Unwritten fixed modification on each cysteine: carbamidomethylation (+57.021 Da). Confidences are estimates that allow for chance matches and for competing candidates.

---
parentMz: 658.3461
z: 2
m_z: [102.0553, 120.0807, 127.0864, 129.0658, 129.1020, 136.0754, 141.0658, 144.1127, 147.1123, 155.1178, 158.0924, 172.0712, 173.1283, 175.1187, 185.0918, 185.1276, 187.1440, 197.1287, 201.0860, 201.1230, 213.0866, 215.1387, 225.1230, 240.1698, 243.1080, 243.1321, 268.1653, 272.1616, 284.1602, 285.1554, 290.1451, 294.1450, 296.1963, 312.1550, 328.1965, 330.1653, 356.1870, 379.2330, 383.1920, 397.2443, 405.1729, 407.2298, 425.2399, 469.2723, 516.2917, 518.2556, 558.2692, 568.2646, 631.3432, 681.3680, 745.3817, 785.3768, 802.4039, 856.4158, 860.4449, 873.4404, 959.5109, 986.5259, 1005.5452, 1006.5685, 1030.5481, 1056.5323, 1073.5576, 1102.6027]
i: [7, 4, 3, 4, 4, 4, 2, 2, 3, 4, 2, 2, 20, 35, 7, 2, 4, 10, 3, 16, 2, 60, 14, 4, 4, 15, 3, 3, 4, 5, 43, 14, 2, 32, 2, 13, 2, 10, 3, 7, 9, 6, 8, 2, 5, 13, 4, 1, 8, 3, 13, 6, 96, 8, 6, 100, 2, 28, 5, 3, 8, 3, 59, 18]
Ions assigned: {"y8": 873.4404, "y7": 802.4039, "a2": 215.1387, "y10": 1073.5576, "y2": 290.1451, "y1": 175.1187, "b3-H2O": 312.1550, "y9": 986.5259, "LS-CO internal": 173.1283, "LS internal": 201.1230, "b2": 243.1321, "b2-H2O": 225.1230, "y6": 745.3817, "b3": 330.1653, "y4": 518.2556, "y3": 405.1729, "y8-NH3": 856.4158, "b4-H2O": 425.2399, "y5": 631.3432, "a1": 102.0553, "y7-NH3": 785.3768, "GNL internal": 285.1554, "AG internal": 129.0658, "AGN internal": 243.1080, "SLA internal": 272.1616, "y10-NH3": 1056.5323, "y1-NH3": 158.0924, "LA internal": 185.1276, "GN internal": 172.0712}
Match: ELSLAGNLLDDR - firm
Calculated monoisotopic mass: 1314.6779 Da
Precursor mass error: -0.2 ppm
Cleavages seen: 10 of 11
Observed mass: 1314.678 Da

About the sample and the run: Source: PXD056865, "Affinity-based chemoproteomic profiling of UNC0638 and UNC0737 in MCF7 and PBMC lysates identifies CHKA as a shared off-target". The sample was prepared from Homo sapiens. Affinity-based chemoproteomics was used to find protein targets of the G9a/GLP inhibitor UNC0638 and its inactive control UNC0737. A biotinylated UNC0638 analogue on streptavidin beads enriched binders from MCF7 or PBMC lysates pre-incubated with DMSO, UNC0638 or UNC0737 as competitors. Experimental condition: strain: peripheral blood mononuclear cells; material: whole cell lysate; extract: affinity pull-down on immobilised UNC0965 (biotinylated UNC0638). Peptides were generated by digestion with trypsin. Acquisition was done on Q Exactive. The software merged each recognised isotope cluster into one peak at charge 1.